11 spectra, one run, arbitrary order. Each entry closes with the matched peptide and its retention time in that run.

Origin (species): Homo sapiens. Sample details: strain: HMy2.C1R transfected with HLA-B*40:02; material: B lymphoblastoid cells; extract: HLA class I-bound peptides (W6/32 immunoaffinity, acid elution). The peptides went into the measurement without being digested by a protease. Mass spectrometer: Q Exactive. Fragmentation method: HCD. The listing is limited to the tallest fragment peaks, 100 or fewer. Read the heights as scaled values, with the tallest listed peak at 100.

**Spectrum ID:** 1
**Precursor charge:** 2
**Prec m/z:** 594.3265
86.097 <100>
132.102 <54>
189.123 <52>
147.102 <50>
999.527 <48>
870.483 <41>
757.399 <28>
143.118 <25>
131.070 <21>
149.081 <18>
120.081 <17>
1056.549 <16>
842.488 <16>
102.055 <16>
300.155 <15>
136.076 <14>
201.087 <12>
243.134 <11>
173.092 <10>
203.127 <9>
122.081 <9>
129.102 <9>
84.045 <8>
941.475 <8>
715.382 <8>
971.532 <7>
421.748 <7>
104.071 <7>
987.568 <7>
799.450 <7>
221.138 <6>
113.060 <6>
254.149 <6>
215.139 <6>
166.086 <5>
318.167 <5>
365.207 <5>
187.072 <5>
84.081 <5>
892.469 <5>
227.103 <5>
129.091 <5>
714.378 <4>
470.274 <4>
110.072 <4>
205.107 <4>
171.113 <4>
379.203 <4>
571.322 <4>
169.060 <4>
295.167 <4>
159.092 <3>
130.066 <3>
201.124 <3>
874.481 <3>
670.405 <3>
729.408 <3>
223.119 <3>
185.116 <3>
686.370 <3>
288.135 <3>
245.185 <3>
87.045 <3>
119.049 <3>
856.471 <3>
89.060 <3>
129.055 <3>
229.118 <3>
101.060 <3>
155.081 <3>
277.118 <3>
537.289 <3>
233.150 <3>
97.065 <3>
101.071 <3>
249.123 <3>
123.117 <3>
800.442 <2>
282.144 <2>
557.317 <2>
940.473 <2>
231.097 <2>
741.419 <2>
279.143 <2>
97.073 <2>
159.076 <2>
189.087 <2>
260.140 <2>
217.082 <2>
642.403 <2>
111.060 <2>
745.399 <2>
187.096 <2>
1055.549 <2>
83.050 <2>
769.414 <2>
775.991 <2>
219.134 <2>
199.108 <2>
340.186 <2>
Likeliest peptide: AELRTWIEGL 0.99
Annotated peaks: y(1)+ (132.102), y(2)+ (189.123), y(3)+ (318.167), y(7)+ (874.481), y(8)+ (987.568), b(2)+ (201.087), b(4)+ (470.274), b(5)+ (571.322), b(6)+ (757.399), b(6)++ (379.203), b(7)+ (870.483), b(8)+ (999.527), b(9)+ (1056.549), y(2)-H2O+ (171.113), y(3)-H2O+ (300.155), y(7)-H2O+ (856.471), a(2)+ (173.092), a(6)+ (729.408), a(7)+ (842.488), a(8)+ (971.532), int. EG-CO (159.076), int. EG-H2O (169.060), int. EG (187.072), int. EL-CO (215.139), int. EL (243.134), int. TW-CO (260.140), int. TW (288.135), int. LRTW (557.317), Imm-E-H2O (84.045), Imm-L/I (86.097), Imm-E (102.055), Imm-W (159.092)
RT (min): 94.1

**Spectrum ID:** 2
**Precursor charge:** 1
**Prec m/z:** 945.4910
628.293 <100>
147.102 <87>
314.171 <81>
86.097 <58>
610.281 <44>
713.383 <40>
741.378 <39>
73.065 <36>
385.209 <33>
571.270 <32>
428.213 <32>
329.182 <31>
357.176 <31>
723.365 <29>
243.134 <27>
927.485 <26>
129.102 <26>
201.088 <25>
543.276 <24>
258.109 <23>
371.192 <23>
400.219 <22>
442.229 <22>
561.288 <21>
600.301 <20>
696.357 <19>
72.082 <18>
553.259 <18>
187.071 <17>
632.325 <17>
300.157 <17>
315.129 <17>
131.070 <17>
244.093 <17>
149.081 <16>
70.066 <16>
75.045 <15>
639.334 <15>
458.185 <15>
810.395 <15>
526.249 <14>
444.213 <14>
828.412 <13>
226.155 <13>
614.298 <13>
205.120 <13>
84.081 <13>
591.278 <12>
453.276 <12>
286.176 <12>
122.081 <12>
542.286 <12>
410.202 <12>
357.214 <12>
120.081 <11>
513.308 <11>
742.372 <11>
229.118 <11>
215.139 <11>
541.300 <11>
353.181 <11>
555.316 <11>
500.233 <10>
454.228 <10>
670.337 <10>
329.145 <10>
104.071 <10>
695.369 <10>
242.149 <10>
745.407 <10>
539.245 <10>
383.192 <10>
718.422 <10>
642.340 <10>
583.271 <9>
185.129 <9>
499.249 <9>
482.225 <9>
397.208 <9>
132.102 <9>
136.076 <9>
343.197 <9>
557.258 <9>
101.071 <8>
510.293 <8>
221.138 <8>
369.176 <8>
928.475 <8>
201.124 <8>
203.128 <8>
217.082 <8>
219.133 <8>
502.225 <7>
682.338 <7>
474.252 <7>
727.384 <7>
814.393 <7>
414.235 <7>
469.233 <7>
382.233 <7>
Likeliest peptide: AELAGEGISV 0.99
Annotated peaks: y(2)+ (205.120), y(6)+ (561.288), y(7)+ (632.325), y(8)+ (745.407), b(2)+ (201.088), b(3)+ (314.171), b(4)+ (385.209), b(5)+ (442.229), b(6)+ (571.270), b(7)+ (628.293), b(8)+ (741.378), b(9)+ (828.412), y(4)-H2O+ (357.214), y(6)-H2O+ (543.276), b(6)-H2O+ (553.259), b(7)-H2O+ (610.281), b(8)-H2O+ (723.365), b(9)-H2O+ (810.395), a(3)+ (286.176), a(5)+ (414.235), a(7)+ (600.301), a(8)+ (713.383), parent-H2O+ (927.485), int. LAG (242.149), int. GEG (244.093), int. AGE (258.109), int. EGI (300.157), int. AGEG (315.129), int. GEGI (357.176), int. ELAG (371.192), Imm-V (72.082), Imm-L/I (86.097)
RT (min): 67.1

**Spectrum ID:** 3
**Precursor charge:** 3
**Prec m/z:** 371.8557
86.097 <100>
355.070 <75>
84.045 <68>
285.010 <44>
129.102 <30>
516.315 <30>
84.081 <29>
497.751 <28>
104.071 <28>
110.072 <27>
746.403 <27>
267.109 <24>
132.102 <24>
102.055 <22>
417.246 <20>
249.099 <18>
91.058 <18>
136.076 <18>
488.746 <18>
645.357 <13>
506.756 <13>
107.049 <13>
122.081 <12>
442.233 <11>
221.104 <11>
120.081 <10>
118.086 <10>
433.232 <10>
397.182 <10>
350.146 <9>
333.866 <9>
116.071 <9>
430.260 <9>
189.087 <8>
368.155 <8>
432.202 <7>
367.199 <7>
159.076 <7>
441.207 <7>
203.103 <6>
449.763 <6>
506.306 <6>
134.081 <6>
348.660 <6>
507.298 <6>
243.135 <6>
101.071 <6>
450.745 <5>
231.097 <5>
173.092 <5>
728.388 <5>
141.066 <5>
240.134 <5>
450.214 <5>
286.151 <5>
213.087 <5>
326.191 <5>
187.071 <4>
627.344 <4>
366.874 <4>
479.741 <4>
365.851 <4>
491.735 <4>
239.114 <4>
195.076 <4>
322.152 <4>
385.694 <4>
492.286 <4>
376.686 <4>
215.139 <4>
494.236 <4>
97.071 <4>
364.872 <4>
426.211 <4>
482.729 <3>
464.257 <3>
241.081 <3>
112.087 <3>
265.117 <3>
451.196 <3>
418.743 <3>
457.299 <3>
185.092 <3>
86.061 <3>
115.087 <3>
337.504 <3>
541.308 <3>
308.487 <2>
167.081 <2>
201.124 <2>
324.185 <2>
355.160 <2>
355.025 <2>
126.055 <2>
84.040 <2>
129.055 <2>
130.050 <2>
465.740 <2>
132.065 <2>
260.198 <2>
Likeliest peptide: TEHTEVREI 0.99
Annotated peaks: y(1)+ (132.102), y(3)+ (417.246), y(4)+ (516.315), y(5)+ (645.357), y(6)+ (746.403), y(7)++ (442.233), y(8)++ (506.756), b(2)+ (231.097), b(3)+ (368.155), b(8)++ (491.735), y(2)-H2O+ (243.135), y(5)-H2O+ (627.344), y(6)-H2O+ (728.388), y(7)-H2O++ (433.232), y(8)-H2O++ (497.751), b(2)-H2O+ (213.087), b(3)-H2O+ (350.146), b(4)-H2O+ (451.196), b(8)-H2O++ (482.729), a(2)+ (203.103), parent-H2O+++ (365.851), Imm-E-H2O (84.045), Imm-L/I (86.097), Imm-E (102.055), Imm-H (110.072), Imm-R-NH3 (112.087)
RT (min): 30.2

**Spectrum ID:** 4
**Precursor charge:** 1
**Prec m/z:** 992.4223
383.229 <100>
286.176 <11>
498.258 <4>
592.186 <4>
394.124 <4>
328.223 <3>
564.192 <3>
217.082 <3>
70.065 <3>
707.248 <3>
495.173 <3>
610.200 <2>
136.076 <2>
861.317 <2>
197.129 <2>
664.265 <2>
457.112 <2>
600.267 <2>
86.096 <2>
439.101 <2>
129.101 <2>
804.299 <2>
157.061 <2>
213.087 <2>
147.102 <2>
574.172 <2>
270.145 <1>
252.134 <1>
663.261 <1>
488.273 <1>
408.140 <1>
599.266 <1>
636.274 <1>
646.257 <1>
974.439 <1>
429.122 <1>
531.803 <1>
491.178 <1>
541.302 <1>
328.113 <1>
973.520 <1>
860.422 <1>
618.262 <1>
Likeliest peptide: SEYDDPPGL 0.99
Annotated peaks: y(3)+ (286.176), y(4)+ (383.229), y(5)+ (498.258), b(2)+ (217.082), b(4)+ (495.173), b(5)+ (610.200), b(6)+ (707.248), b(7)+ (804.299), b(5)-H2O+ (592.186), int. DP (213.087), int. PPG (252.134), int. DDP (328.113), int. YDD (394.124), int. EYD (408.140), int. YDDP (491.178), Imm-P (70.065), Imm-L/I (86.096), Imm-Y (136.076)
RT (min): 61.8

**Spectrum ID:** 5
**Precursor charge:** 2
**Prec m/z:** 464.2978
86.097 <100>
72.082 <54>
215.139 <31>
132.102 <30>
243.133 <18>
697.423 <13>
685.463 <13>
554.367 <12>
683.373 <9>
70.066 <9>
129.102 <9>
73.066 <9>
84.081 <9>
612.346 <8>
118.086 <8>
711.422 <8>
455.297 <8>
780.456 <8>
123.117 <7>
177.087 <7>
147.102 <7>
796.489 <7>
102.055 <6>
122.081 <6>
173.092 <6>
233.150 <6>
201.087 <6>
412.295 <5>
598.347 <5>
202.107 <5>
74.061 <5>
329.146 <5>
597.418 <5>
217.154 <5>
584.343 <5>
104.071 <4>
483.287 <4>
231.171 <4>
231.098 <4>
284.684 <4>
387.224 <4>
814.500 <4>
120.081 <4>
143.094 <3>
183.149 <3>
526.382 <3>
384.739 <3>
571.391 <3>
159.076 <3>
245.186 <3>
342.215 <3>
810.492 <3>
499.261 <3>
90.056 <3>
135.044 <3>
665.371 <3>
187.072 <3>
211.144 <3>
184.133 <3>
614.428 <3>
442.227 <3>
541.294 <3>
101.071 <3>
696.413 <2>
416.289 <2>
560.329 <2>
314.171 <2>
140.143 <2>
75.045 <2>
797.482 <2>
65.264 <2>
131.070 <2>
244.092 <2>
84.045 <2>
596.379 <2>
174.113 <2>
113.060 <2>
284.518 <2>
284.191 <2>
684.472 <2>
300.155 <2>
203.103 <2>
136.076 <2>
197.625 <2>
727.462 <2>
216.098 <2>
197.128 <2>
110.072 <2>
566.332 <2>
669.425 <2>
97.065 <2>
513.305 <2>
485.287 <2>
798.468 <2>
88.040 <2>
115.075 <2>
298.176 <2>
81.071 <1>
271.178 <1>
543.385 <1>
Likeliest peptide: LEAAKALVL 0.99
Annotated peaks: y(1)+ (132.102), y(2)+ (231.171), y(5)+ (543.385), y(6)+ (614.428), y(7)+ (685.463), y(8)+ (814.500), b(2)+ (243.133), b(3)+ (314.171), b(5)+ (513.305), b(6)+ (584.343), b(7)+ (697.423), b(8)+ (796.489), y(8)-NH3+ (797.482), b(6)-H2O+ (566.332), a(2)+ (215.139), parent-H2O++ (455.297), int. EA-CO (173.092), int. EA (201.087), int. AAK (271.178), int. AAKA (342.215), int. KALV (412.295), Imm-V (72.082), Imm-E-H2O (84.045), Imm-K-NH3 (84.081), Imm-L/I (86.097), Imm-E (102.055)
RT (min): 68.4

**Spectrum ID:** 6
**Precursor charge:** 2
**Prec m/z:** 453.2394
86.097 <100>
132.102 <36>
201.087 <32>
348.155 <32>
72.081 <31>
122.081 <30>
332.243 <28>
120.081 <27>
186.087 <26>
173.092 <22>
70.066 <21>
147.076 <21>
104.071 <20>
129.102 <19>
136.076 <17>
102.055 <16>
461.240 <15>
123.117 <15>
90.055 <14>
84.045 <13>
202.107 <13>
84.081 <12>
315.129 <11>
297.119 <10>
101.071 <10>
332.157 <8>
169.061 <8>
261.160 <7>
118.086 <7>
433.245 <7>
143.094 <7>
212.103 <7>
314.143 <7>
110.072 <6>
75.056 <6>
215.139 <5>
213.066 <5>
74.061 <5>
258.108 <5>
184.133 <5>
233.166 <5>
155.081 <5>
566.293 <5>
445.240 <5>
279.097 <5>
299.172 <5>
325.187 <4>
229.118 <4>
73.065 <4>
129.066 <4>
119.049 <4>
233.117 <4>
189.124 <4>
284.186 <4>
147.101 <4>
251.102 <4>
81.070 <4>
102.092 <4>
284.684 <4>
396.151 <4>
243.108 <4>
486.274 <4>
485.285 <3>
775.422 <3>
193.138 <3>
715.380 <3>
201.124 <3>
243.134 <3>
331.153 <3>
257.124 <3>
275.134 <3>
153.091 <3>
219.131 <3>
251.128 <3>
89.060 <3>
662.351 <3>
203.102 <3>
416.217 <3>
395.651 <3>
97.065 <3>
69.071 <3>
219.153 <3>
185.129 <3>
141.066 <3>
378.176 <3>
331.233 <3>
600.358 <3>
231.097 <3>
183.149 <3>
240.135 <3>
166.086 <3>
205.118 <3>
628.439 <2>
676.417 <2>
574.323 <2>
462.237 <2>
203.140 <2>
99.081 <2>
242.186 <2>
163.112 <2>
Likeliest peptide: AEFLIGQGA 0.99
Annotated peaks: y(1)+ (90.055), y(2)+ (147.076), y(3)+ (275.134), y(4)+ (332.157), y(5)+ (445.240), b(2)+ (201.087), b(3)+ (348.155), b(4)+ (461.240), b(5)+ (574.323), y(2)-H2O+ (129.066), y(3)-H2O+ (257.124), y(3)-NH3+ (258.108), y(4)-NH3+ (315.129), a(2)+ (173.092), a(4)+ (433.245), int. GQG (243.108), int. IGQ (299.172), Imm-E-H2O (84.045), Imm-L/I (86.097), Imm-Q (101.071), Imm-E (102.055), Imm-F (120.081)
RT (min): 73.9

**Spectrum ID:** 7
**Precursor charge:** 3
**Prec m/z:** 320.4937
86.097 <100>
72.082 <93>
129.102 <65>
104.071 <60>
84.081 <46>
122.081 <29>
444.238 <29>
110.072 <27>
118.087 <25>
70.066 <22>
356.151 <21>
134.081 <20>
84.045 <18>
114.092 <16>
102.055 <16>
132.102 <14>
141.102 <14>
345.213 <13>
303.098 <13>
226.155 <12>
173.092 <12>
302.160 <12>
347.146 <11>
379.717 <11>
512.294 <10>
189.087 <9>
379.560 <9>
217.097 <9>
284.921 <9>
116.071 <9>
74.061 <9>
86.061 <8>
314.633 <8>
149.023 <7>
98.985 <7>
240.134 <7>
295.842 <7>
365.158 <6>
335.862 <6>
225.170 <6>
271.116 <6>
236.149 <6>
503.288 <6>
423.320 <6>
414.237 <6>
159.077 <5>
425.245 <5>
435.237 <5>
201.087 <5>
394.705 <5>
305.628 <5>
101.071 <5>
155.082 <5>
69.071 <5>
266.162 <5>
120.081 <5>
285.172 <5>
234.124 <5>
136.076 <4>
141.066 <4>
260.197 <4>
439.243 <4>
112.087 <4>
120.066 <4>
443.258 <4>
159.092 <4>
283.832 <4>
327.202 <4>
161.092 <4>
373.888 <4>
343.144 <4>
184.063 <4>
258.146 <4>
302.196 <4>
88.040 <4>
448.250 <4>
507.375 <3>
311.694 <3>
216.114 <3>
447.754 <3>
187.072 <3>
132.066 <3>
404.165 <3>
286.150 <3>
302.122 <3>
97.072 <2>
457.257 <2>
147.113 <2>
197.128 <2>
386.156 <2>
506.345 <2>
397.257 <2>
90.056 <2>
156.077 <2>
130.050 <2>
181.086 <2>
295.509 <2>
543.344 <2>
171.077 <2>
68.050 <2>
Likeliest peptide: HEHHSTIV 0.90
Annotated peaks: y(1)+ (118.087), b(3)+ (404.165), b(4)++ (271.116), b(5)++ (314.633), b(6)++ (365.158), b(3)-H2O+ (386.156), b(5)-H2O++ (305.628), b(6)-H2O++ (356.151), Imm-V (72.082), Imm-T (74.061), Imm-E-H2O (84.045), Imm-L/I (86.097), Imm-E (102.055), Imm-H (110.072)
RT (min): 14.4

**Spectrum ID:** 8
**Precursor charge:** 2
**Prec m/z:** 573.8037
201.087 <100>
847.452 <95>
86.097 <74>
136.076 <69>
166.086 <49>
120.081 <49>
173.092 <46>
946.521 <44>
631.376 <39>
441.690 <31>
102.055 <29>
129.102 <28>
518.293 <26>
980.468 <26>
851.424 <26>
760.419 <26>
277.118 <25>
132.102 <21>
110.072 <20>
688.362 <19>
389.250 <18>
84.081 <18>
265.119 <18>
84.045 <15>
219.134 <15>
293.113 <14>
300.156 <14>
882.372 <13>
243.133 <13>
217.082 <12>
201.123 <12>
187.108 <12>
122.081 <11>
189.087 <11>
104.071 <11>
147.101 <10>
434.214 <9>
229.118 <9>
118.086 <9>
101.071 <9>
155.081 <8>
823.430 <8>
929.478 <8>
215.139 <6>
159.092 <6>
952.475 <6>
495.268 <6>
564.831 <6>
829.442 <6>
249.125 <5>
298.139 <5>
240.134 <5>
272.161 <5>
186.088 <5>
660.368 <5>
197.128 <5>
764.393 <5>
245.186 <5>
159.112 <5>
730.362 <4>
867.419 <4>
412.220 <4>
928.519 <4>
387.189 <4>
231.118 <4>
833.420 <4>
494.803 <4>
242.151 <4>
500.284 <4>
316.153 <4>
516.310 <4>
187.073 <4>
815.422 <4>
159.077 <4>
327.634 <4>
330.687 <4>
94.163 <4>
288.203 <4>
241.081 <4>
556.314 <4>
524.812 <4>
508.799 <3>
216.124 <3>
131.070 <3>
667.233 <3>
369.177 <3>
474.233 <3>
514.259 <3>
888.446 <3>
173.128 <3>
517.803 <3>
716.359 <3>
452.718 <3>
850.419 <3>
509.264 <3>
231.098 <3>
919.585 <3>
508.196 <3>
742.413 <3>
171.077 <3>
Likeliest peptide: AEVSELETRL 0.99
Annotated peaks: y(1)+ (132.102), y(2)+ (288.203), y(3)+ (389.250), y(4)+ (518.293), y(5)+ (631.376), y(6)+ (760.419), y(7)+ (847.452), y(8)+ (946.521), b(2)+ (201.087), b(3)+ (300.156), b(4)+ (387.189), y(4)-H2O+ (500.284), y(6)-H2O+ (742.413), y(7)-H2O+ (829.442), y(8)-H2O+ (928.519), b(4)-H2O+ (369.177), a(2)+ (173.092), a(3)+ (272.161), int. VS-CO (159.112), int. VS (187.108), int. SE-CO (189.087), int. EV-CO (201.123), int. EL-CO (215.139), int. SE (217.082), int. EV (229.118), int. ET (231.098), int. EL (243.133), Imm-E-H2O (84.045), Imm-L/I (86.097), Imm-E (102.055)
RT (min): 65.3

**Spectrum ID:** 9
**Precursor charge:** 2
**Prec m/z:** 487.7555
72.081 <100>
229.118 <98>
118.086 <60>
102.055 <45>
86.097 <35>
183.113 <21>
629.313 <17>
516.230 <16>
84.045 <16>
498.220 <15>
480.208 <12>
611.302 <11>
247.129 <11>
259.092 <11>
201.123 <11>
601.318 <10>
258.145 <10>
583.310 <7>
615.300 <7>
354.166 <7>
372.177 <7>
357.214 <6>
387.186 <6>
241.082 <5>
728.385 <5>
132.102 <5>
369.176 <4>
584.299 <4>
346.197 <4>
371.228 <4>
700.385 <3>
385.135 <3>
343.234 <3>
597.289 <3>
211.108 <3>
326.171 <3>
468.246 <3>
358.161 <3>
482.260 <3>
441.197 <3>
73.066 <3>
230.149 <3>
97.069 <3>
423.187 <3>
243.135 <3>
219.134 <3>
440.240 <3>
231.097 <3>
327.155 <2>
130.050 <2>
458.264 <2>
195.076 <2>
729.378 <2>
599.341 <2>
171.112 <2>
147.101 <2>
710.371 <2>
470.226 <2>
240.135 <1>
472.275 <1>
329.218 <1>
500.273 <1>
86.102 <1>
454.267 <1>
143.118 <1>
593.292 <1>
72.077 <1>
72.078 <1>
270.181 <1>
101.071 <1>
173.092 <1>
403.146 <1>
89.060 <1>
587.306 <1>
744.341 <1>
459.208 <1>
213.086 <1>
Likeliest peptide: EEISGIVEV 0.99
Annotated peaks: y(1)+ (118.086), y(2)+ (247.129), y(3)+ (346.197), b(2)+ (259.092), b(3)+ (372.177), b(4)+ (459.208), b(5)+ (516.230), b(6)+ (629.313), b(7)+ (728.385), y(2)-H2O+ (229.118), b(2)-H2O+ (241.082), b(3)-H2O+ (354.166), b(4)-H2O+ (441.197), b(5)-H2O+ (498.220), b(6)-H2O+ (611.302), b(7)-H2O+ (710.371), a(1)+ (102.055), a(2)+ (231.097), a(6)+ (601.318), a(7)+ (700.385), int. GI-CO (143.118), int. GI (171.112), int. IS-H2O (183.113), int. IS (201.123), int. ISG-H2O (240.135), int. EI (243.135), int. ISG (258.145), int. GIV (270.181), int. SGIV (357.214), int. ISGI (371.228), int. EISG (387.186), Imm-V (72.081), Imm-E-H2O (84.045), Imm-L/I (86.097)
RT (min): 76.7

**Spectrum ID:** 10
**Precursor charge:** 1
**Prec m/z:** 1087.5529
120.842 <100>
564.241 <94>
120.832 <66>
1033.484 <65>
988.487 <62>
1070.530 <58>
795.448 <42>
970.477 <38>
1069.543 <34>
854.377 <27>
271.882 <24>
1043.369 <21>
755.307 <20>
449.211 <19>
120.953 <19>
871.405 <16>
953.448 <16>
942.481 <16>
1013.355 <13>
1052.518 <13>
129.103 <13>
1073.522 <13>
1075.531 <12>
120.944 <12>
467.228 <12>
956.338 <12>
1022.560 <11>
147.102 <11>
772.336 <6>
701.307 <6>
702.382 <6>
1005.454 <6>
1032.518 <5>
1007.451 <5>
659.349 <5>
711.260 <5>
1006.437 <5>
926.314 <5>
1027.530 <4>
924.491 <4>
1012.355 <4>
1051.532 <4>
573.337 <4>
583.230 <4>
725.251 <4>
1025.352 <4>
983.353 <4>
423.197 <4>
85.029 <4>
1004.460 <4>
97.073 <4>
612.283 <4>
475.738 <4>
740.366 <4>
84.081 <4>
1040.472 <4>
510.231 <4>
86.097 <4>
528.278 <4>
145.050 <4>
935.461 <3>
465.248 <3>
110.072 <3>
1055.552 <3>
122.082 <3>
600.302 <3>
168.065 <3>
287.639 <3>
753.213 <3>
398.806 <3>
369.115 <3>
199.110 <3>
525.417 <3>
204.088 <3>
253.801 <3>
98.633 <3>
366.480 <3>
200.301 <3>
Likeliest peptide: YERDHAVVV 0.99
Annotated peaks: y(7)+ (795.448), y(8)+ (924.491), b(3)+ (449.211), b(4)+ (564.241), b(5)+ (701.307), b(6)+ (772.336), b(7)+ (871.405), b(8)+ (970.477), b(6)-NH3+ (755.307), b(7)-NH3+ (854.377), b(8)-NH3+ (953.448), a(8)+ (942.481), parent-H2O+ (1069.543), parent-NH3+ (1070.530), int. DHAV (423.197), Imm-H (110.072)
RT (min): 34.0

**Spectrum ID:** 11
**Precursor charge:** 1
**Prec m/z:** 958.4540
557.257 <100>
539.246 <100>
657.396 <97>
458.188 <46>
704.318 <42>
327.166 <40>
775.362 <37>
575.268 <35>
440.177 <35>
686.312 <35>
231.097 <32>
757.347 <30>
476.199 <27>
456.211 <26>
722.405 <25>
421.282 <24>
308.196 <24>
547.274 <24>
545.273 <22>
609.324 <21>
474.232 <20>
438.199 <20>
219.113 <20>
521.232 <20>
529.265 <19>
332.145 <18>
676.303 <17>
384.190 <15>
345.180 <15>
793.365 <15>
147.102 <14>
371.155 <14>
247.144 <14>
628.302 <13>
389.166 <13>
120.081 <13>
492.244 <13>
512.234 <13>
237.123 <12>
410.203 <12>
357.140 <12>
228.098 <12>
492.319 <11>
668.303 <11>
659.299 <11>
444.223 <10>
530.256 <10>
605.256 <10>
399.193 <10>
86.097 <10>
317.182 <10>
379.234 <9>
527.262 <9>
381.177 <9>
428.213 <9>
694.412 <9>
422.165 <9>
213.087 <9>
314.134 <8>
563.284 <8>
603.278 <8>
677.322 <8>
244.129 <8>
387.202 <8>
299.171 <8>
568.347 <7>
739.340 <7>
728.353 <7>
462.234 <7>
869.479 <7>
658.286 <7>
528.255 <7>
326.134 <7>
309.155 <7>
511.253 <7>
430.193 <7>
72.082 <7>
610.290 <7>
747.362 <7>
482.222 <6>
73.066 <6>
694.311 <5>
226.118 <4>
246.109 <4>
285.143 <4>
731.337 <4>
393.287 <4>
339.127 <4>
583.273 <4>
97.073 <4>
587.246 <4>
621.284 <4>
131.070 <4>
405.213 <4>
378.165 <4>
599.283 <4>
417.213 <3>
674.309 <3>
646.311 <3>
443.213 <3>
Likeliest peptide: TETGSVFAF 0.99
Annotated peaks: y(2)+ (237.123), y(3)+ (384.190), y(7)+ (728.353), b(2)+ (231.097), b(3)+ (332.145), b(4)+ (389.166), b(5)+ (476.199), b(6)+ (575.268), b(8)+ (793.365), y(2)-H2O+ (219.113), b(4)-H2O+ (371.155), b(5)-H2O+ (458.188), b(6)-H2O+ (557.257), b(7)-H2O+ (704.318), b(8)-H2O+ (775.362), a(6)+ (547.274), int. GSV-H2O (226.118), int. TGS-H2O (228.098), int. GSV (244.129), int. TGS (246.109), int. SVFA (405.213), Imm-V (72.082), Imm-F (120.081)
Apparently also in the isolation window: TEAPPIIFA [z=1] - b(6)+ (609.324), y(6)+ (657.396), b(7)+ (722.405), b(8)+ (869.479)
RT (min): 88.1